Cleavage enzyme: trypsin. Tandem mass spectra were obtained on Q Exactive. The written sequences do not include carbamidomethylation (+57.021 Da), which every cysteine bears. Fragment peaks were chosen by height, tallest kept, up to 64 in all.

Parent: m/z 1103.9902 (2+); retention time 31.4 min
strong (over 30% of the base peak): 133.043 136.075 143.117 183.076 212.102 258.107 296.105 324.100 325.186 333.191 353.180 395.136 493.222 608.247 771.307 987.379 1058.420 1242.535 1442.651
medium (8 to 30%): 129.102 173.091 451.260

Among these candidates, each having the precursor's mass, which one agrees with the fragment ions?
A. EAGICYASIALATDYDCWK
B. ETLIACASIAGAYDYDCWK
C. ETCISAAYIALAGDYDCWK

The answer is A, EAGICYASIALATDYDCWK.

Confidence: almost certain, 99%
Identified fragments:
ion	m/z
y3	493.222
b3	258.107
immonium C(cam)	133.043
y8	1058.420
b2-H2O	183.076
immonium Y	136.075
b4-H2O	353.180
y10	1242.535
y4	608.247
y7	987.379
y5	771.307
internal-CY-CO	296.105
internal-CYA	395.136
internal-CY	324.100
y2	333.191
y12	1442.651
a2	173.091
y1-H2O	129.102